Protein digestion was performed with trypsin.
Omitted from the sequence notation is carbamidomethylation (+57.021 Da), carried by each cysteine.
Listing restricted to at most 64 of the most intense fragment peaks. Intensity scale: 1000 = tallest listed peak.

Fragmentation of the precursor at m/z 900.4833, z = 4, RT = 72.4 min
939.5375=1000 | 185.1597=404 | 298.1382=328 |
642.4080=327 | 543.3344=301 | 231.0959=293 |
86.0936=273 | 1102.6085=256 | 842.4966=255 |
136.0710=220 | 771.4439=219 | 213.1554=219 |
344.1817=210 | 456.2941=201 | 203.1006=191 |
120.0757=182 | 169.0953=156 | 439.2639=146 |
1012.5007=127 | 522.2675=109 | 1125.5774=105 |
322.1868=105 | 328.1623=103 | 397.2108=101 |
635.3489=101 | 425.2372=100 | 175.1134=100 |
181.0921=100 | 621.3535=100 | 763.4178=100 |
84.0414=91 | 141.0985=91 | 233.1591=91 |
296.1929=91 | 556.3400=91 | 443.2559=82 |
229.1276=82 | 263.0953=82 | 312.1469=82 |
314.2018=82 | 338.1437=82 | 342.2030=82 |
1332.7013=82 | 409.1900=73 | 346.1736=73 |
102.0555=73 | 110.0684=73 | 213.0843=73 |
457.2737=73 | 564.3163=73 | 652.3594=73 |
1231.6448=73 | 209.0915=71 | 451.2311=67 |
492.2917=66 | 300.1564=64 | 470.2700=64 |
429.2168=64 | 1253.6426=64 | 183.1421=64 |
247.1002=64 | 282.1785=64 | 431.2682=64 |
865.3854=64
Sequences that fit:
#1 IVTEIFDEVAEAHLIQPTFITEYPAEVSPLAR (90%)
Formula: C166H256N38O51 | Matched intensity: 73% | Backbone bonds with an ion: 14 of 31 | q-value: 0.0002 | Neutral mass: 3597.904 Da | Order not fixed by the main ion series: I1-V2, F6-I20, P29-A31
Fragment assignments: Imm-L/I at 86.0936, Imm-E at 102.0555, Imm-H at 110.0684, int(PA) at 169.0953, y1 at 175.1134, a2 at 185.1597, int(TE-CO) at 203.1006, b2 at 213.1554, y2-NH3 at 229.1276, int(TE) at 231.0959, b3-H2O at 296.1929, int(PAE) at 298.1382, int(EVA) at 300.1564, b3 at 314.2018, int(AHL) at 322.1868, int(EAH) at 338.1437, y3-NH3 at 342.2030, int(TEI) at 344.1817, int(PAEV) at 397.2108, int(AEAH) at 409.1900, b4-H2O at 425.2372, y4-NH3 at 439.2639, b4 at 443.2559, int(EAHL) at 451.2311, y4 at 456.2941, y9^2 at 470.2700, int(HLIQ) at 492.2917, y5 at 543.3344, b5 at 556.3400, y6 at 642.4080, y7 at 771.4439, y8 at 842.4966, y9 at 939.5375, y10 at 1102.6085, b20-NH3^2 at 1125.5774, y11 at 1231.6448, y12 at 1332.7013